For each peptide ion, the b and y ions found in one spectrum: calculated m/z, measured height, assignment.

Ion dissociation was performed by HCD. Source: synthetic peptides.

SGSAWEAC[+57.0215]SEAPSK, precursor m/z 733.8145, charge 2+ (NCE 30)
m=145.061 i=75 = b2; m=147.113 i=206 = y1; m=232.093 i=277 = b3; m=234.145 i=116 = y2; m=303.130 i=182 = b4; m=331.198 i=996 = y3
m=402.235 i=364 = y4; m=489.209 i=162 = b5; m=531.277 i=105 = y5; m=582.753 i=100 = y10(2+); m=618.309 i=203 = y6; m=689.289 i=78 = b7
m=778.340 i=433 = y7; m=849.377 i=813 = y8; m=978.420 i=1000 = y9; m=1164.499 i=591 = y10; m=1235.536 i=91 = y11

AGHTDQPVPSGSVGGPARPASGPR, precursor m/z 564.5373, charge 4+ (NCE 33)
m=129.066 i=13 = b2; m=175.119 i=23 = y1; m=266.125 i=16 = b3; m=305.633 i=31 = b6(2+); m=354.159 i=126 = b7(2+); m=367.172 i=11 = b4
m=403.693 i=19 = b8(2+); m=482.199 i=27 = b5; m=483.267 i=8 = y10(2+); m=483.923 i=79 = y16(3+); m=511.778 i=48 = y11(2+); m=524.246 i=8 = b11(2+)
m=561.312 i=16 = y12(2+); m=584.315 i=17 = y6; m=604.828 i=16 = y13(2+); m=610.258 i=296 = b6; m=633.339 i=78 = y14(2+); m=661.993 i=9 = b22(3+)
m=676.855 i=106 = y15(2+); m=725.381 i=1000 = y16(2+); m=806.379 i=42 = b8; m=887.471 i=10 = y19(2+)

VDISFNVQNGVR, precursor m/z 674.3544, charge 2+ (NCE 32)
m=175.119 i=1000 = y1; m=215.103 i=231 = b2; m=328.187 i=89 = b3; m=331.209 i=78 = y3; m=415.219 i=102 = b4; m=445.252 i=73 = y4
m=573.310 i=362 = y5; m=672.379 i=192 = y6; m=786.422 i=517 = y7; m=903.457 i=70 = b8; m=933.490 i=431 = y8; m=1017.500 i=69 = b9
m=1020.522 i=704 = y9; m=1133.606 i=54 = y10; m=1173.590 i=65 = b11; m=1248.633 i=66 = y11

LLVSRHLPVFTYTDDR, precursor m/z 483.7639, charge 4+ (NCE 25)
m=175.119 i=88 = y1; m=203.090 i=8 = y3(2+); m=227.175 i=107 = b2; m=253.614 i=138 = y4(2+); m=290.146 i=353 = y2; m=306.196 i=6 = b8(3+)
m=326.244 i=7 = b3; m=335.146 i=98 = y5(2+); m=339.219 i=3 = b9(3+); m=353.722 i=56 = b6(2+); m=385.669 i=17 = y6(2+); m=388.241 i=3 = b10(3+)
m=405.173 i=431 = y3; m=410.264 i=200 = b7(2+); m=421.924 i=26 = b11(3+); m=458.790 i=117 = b8(2+); m=459.204 i=5 = y7(2+); m=506.221 i=1000 = y4
m=508.324 i=623 = b9(2+); m=509.961 i=10 = b13(3+); m=569.293 i=10 = y14(3+); m=569.377 i=13 = b5; m=581.858 i=548 = b10(2+); m=586.646 i=3 = b15(3+)
m=606.988 i=8 = y15(3+); m=632.382 i=489 = b11(2+); m=669.284 i=292 = y5; m=706.436 i=92 = b6; m=713.914 i=40 = b12(2+); m=770.332 i=70 = y6
m=819.520 i=154 = b7; m=917.400 i=12 = y7; m=1015.641 i=16 = b9; m=1162.709 i=3 = b10; m=1263.757 i=3 = b11

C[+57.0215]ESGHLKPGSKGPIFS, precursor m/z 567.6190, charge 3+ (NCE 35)
m=106.050 i=149 = y1; m=253.118 i=719 = y2; m=286.100 i=88 = b5(2+); m=290.081 i=558 = b2; m=366.202 i=35 = y3; m=377.113 i=193 = b3
m=406.690 i=193 = b7(2+); m=434.134 i=69 = b4; m=445.243 i=126 = y9(2+); m=463.255 i=92 = y4; m=509.290 i=33 = y10(2+); m=520.277 i=103 = y5
m=571.193 i=728 = b5; m=591.290 i=66 = b11(2+); m=619.801 i=164 = b12(2+); m=648.372 i=111 = y6; m=662.872 i=80 = y13(2+); m=684.277 i=612 = b6
m=706.388 i=97 = y14(2+); m=724.869 i=193 = b14(2+); m=735.404 i=77 = y7; m=770.910 i=60 = y15(2+); m=792.425 i=178 = y8; m=812.372 i=198 = b7
m=889.478 i=1000 = y9; m=966.446 i=98 = b9; m=1017.573 i=150 = y10; m=1053.478 i=44 = b10; m=1130.657 i=48 = y11

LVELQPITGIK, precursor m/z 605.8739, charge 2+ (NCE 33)
m=147.113 i=435 = y1; m=213.160 i=704 = b2; m=342.202 i=403 = b3; m=418.266 i=247 = y4; m=628.403 i=1000 = y6; m=756.461 i=139 = y7
m=869.545 i=239 = y8; m=998.588 i=713 = y9

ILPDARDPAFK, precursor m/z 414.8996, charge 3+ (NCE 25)
m=147.113 i=208 = y1; m=227.175 i=151 = b2; m=294.181 i=98 = y2; m=365.218 i=13 = y3; m=402.722 i=349 = y7(2+); m=460.235 i=40 = y8(2+)
m=462.271 i=332 = y4; m=508.762 i=1000 = y9(2+); m=548.793 i=205 = b10(2+); m=565.304 i=68 = y10(2+); m=804.436 i=18 = y7; m=919.463 i=15 = y8

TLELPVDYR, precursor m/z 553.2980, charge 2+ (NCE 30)
m=175.119 i=24 = y1; m=215.139 i=594 = b2; m=325.169 i=144 = y5(2+); m=338.182 i=384 = y2; m=344.182 i=493 = b3; m=381.711 i=24 = y6(2+)
m=453.209 i=32 = y3; m=457.266 i=39 = b4; m=502.774 i=2 = y8(2+); m=552.278 i=26 = y4; m=649.330 i=1000 = y5; m=762.414 i=320 = y6
m=891.457 i=711 = y7; m=1004.541 i=10 = y8

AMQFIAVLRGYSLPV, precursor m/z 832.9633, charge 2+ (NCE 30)
m=215.139 i=1000 = y2; m=331.143 i=143 = b3; m=478.212 i=113 = b4; m=791.441 i=47 = y7; m=904.525 i=73 = y8; m=1003.594 i=76 = y9
m=1074.631 i=248 = y10; m=1187.715 i=86 = y11; m=1334.783 i=74 = y12; m=1337.703 i=94 = b12; m=1450.787 i=298 = b13

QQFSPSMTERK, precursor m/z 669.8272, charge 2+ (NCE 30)
m=147.113 i=65 = y1; m=257.124 i=246 = b2; m=303.214 i=100 = y2; m=404.193 i=83 = b3; m=424.718 i=292 = y7(2+); m=432.257 i=67 = y3
m=468.234 i=162 = y8(2+); m=491.225 i=29 = b4; m=533.304 i=132 = y4; m=541.769 i=82 = y9(2+); m=588.278 i=50 = b5; m=596.774 i=229 = b10(2+)
m=664.345 i=79 = y5; m=751.377 i=113 = y6; m=848.429 i=1000 = y7; m=935.461 i=447 = y8; m=1082.530 i=576 = y9

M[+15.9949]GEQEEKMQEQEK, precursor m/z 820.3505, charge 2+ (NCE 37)
m=147.113 i=342 = y1; m=205.064 i=922 = b2; m=334.107 i=853 = b3; m=404.214 i=199 = y3; m=533.257 i=220 = y4; m=661.315 i=370 = y5
m=792.356 i=1000 = y6; m=1049.493 i=337 = y8

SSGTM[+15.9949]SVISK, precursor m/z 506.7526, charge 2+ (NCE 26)
m=147.113 i=417 = y1; m=175.071 i=408 = b2; m=234.145 i=612 = y2; m=347.229 i=136 = y3; m=419.721 i=356 = y8(2+); m=463.237 i=127 = y9(2+)
m=533.329 i=236 = y5; m=680.365 i=389 = y6; m=781.412 i=189 = y7; m=838.434 i=1000 = y8